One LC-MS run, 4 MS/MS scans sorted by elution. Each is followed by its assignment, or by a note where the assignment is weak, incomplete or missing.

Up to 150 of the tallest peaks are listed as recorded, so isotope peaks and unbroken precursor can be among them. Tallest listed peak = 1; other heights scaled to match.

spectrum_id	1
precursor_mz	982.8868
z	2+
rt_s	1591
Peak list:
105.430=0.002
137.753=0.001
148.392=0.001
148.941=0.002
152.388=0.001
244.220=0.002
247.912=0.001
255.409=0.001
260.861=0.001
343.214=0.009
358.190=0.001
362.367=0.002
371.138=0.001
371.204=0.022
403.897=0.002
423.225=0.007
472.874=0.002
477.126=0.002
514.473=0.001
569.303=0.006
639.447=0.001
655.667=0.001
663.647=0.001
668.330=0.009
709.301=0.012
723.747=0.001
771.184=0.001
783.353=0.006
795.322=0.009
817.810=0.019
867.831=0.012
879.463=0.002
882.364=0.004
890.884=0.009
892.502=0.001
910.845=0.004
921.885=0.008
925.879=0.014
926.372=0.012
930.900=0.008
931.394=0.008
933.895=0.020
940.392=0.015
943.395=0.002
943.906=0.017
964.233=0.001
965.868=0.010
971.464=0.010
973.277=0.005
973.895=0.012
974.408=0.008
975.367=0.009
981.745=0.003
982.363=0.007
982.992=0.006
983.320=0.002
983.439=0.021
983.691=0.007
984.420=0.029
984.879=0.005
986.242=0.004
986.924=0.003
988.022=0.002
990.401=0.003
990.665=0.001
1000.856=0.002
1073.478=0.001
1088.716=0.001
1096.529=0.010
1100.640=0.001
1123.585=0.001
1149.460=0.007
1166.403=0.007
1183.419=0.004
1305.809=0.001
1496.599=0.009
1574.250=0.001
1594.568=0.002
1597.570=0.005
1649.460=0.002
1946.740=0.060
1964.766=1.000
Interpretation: DRVPTY[Phospho]QY[Phospho]NMNFEK (0.45); alternatively DRVPT[Phospho]YQY[Phospho]NMNFEK (0.15)
Measured neutral mass: 1963.759 Da
Peak annotations, assuming the first: a3+ at 343.214, b3+ at 371.204, y3+ at 423.225, b5+ at 569.303, b6-NH3+ at 795.322, p-H3PO4++ at 933.895, b7+ at 940.392, p-H2O++ at 973.895, b8-NH3+ at 1166.403, b8+ at 1183.419, y11+ at 1594.568, p+ at 1964.766

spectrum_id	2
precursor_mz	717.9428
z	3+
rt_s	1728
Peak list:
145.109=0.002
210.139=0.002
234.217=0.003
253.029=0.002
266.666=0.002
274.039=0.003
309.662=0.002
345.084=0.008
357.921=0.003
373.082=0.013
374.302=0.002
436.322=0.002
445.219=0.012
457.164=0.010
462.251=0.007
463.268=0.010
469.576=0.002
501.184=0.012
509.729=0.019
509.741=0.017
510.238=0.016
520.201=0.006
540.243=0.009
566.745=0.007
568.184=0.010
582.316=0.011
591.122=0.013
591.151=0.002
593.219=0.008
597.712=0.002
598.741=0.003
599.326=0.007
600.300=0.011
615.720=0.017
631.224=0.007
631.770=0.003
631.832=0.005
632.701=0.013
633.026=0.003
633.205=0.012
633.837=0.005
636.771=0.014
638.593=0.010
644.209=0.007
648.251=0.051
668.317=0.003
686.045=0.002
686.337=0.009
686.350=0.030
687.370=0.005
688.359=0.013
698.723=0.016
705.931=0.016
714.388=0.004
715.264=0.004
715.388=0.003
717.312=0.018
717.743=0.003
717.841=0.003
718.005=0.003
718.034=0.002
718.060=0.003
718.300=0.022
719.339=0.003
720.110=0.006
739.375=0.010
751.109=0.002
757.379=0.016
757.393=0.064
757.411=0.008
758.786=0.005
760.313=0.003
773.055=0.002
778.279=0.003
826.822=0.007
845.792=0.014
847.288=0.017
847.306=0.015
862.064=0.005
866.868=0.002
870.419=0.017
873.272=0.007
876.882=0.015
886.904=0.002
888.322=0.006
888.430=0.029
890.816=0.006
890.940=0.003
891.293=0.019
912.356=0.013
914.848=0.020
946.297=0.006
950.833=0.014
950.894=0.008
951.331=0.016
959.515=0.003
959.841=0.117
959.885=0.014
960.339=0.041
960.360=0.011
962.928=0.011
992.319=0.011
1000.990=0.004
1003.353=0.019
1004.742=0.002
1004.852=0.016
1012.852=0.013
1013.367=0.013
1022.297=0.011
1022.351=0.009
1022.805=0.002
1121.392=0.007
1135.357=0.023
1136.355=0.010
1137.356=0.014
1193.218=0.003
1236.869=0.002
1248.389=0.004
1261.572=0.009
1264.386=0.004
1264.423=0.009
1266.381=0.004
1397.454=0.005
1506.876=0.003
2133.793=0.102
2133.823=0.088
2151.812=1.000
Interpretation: Y[Phospho]RTFY[Phospho]EDEMASHLDSK (0.99)
Mods: phosphorylation on Y1 and phosphorylation on Y5
Formula: C87H128N22O36P2S
Measured neutral mass: 2150.807 Da
Peak annotations: y4+ at 462.251, b3+ at 501.184, y10++ at 566.745, b7++ at 568.184, y5+ at 599.326, b4-NH3+ at 631.224, b8++ at 632.701, b8++ iso1 at 633.205, b4+ at 648.251, y6+ at 686.350, y7-H2O+ at 739.375, y7+ at 757.379, b12++ at 845.792, y8-H2O+ at 870.419, b5-H2O+ at 873.272, y8+ at 888.430, b5+ at 891.293, b14-H2O++ at 950.833, b14-H2O++ iso1 at 951.331, b14++ at 959.841, b14++ iso1 at 960.339, b15++ at 1003.353, b7+ at 1135.357, b7+ iso1 at 1136.355, b8+ at 1264.386, p+ at 2151.812

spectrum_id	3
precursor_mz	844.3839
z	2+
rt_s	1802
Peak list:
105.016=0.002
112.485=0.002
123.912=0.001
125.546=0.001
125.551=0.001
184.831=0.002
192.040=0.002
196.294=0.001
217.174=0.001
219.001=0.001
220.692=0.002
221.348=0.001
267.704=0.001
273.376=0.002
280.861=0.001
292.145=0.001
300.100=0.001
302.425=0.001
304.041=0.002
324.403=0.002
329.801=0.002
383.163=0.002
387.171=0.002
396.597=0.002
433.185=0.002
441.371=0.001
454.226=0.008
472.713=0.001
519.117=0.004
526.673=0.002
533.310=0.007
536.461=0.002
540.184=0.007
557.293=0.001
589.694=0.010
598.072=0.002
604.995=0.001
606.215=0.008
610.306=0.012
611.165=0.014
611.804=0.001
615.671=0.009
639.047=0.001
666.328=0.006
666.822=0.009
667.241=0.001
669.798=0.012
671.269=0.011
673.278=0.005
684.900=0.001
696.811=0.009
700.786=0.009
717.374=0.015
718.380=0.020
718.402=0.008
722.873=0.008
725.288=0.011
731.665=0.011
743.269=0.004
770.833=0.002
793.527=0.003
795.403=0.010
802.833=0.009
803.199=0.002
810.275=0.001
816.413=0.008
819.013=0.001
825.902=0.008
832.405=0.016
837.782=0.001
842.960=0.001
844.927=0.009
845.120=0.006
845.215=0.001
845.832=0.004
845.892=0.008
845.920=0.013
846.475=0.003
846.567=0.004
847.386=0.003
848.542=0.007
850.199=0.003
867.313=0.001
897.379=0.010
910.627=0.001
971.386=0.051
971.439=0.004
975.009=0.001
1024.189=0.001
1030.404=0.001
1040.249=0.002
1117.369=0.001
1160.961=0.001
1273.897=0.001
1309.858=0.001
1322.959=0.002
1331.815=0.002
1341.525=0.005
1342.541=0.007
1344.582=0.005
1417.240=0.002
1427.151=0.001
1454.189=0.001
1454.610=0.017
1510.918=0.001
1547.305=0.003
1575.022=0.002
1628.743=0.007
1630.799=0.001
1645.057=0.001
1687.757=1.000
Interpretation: Y[Phospho]LLDRDDPSDALSK (0.90)
Mods: phosphorylation on Y1
Formula: C69H111N18O29P
Measured neutral mass: 1686.753 Da
Peak annotations: y12++ at 666.328, b11++ at 671.269, y7+ at 717.374, y13++ at 722.873, y8+ at 832.405, b7+ at 971.386, b11+ at 1341.525, b12+ at 1454.610, p+ at 1687.757

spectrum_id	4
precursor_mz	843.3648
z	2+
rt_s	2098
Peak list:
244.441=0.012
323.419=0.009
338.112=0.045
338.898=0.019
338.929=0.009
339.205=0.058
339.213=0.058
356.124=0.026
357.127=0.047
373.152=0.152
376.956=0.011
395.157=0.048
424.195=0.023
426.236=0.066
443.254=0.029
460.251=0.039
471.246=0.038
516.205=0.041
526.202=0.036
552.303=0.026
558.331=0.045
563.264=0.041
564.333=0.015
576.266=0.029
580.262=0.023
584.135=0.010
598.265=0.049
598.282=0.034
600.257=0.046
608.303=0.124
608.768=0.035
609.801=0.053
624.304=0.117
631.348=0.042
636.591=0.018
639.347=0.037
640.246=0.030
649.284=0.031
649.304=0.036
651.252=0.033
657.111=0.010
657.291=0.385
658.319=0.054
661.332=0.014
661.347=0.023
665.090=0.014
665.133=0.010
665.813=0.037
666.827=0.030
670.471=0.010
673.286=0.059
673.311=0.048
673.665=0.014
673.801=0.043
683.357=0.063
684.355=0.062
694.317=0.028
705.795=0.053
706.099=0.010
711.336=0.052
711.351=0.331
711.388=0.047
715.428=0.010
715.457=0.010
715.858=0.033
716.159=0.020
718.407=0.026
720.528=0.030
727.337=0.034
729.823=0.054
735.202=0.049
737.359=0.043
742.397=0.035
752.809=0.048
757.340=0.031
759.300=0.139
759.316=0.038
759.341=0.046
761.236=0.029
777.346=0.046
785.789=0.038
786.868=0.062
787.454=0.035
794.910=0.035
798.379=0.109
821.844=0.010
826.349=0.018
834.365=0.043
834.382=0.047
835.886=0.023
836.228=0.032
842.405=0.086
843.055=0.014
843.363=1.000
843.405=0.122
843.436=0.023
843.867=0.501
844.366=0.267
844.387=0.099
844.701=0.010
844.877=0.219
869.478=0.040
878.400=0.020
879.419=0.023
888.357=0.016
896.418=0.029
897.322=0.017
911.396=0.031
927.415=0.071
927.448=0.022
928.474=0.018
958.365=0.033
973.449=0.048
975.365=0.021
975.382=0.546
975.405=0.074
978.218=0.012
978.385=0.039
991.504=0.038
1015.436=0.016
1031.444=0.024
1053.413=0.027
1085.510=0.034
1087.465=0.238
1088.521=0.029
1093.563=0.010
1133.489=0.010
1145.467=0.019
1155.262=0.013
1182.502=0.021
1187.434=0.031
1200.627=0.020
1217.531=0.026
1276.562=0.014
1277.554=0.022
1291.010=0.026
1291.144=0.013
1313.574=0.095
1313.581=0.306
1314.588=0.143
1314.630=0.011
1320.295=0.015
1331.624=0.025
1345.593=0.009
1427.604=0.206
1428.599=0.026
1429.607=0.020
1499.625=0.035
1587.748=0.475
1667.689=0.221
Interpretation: WADPQISESNFS[Phospho]PK (0.95); alternatively WADPQISES[Phospho]NFSPK (0.05)
Mods: phosphorylation on S12
Formula: C72H105N18O27P
Measured neutral mass: 1684.715 Da
Peak annotations, assuming the first: internal PQI at 339.205, b3+ at 373.152, internal PQIS at 426.236, y4-H3PO4+ at 460.251, b5-H2O+ at 580.262, b5+ at 598.265, y10-NH3++ at 600.257, y11-H3PO4++ at 608.303, y10++ at 608.768, y11++ at 657.291, y6-H3PO4+ at 661.332, y12-H3PO4++ at 665.813, b6-NH3+ at 694.317, y12-H2O++ at 705.795, b6+ at 711.351, y6+ at 759.300, b7+ at 798.379, p-H2O++ at 834.365, p++ at 843.363, p++ iso1 at 843.867, p++ iso2 at 844.366, y7+ at 888.357, b8+ at 927.415, y8-NH3+ at 958.365, y8+ at 975.382, y11+ at 1313.574, y11+ iso1 at 1314.588, y13+ at 1499.625

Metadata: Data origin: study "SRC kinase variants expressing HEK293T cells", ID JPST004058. The sample analysed here came from Homo sapiens. Enzymatic digestion was performed using trypsin.